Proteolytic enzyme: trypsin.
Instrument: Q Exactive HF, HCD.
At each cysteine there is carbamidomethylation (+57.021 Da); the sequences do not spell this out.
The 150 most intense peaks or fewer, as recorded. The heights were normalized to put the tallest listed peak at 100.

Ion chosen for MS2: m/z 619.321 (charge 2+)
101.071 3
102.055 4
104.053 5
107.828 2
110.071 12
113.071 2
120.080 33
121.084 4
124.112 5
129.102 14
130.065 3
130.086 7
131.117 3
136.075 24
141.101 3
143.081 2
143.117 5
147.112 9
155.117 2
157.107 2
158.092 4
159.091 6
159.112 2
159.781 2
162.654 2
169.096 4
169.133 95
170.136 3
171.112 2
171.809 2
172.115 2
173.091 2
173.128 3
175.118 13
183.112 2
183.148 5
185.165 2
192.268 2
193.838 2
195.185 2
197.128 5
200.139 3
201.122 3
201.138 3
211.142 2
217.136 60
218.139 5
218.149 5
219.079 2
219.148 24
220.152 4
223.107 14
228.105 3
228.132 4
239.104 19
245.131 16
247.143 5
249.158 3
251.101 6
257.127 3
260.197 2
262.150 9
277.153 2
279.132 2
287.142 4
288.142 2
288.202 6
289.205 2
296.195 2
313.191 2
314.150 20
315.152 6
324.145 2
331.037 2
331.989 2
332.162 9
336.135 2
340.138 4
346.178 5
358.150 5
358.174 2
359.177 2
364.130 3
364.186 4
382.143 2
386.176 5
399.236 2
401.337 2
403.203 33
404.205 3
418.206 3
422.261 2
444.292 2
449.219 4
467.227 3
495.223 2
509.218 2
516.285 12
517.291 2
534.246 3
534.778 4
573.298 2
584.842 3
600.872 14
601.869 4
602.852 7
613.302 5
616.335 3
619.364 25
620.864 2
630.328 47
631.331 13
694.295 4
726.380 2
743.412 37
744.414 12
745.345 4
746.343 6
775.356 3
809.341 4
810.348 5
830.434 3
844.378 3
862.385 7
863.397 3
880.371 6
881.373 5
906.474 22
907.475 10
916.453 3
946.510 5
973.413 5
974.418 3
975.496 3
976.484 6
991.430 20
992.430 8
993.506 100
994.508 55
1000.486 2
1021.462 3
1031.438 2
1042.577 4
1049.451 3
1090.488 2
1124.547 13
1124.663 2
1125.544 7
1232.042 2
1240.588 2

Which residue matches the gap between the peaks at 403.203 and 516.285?
The gap amounts to 113.082; the matching residue is leucine or isoleucine (L/I) at residue mass 113.084.

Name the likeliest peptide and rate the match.
1. LMSYLNLGGNR 99%

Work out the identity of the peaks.
imm(M)	104.053
imm(Y)	136.075
internal LG-CO	143.117
y1-H2O+	157.107
y1-NH3+	158.092
internal LG	171.112
y1+	175.118
internal LN-CO	200.139
a2+	217.136
a2+ iso1	218.139
internal MS	219.079
internal SY-CO	223.107
internal LN	228.132
b2+	245.131
internal YL-CO	249.158
internal SY	251.101
internal YL	277.153
b3-H2O+	314.150
b3-H2O+ iso1	315.152
b3+	332.162
y3+	346.178
internal MSY-H2O	364.130
internal SYL	364.186
internal MSY	382.143
y4-NH3+	386.176
y4+	403.203
y4+ iso1	404.205
a4+	467.227
b4+	495.223
y5+	516.285
y5+ iso1	517.291
y6-NH3+	613.302
y6+	630.328
y6+ iso1	631.331
y7-NH3+	726.380
y7+	743.412
y7+ iso1	744.414
y8+	906.474
y8+ iso1	907.475
y9-H2O+	975.496
y9-NH3+	976.484
y9+	993.506
y9+ iso1	994.508
y10+	1124.547
y10+ iso1	1125.544

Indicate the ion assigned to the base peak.
m/z 993.506, ion y9+, the last 9 residues (SYLNLGGNR), charge 1+.

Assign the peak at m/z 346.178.
Identity of m/z 346.178: y3+ - the last 3 residues (GNR), charge 1+.

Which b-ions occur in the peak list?
b2, b3 and b4.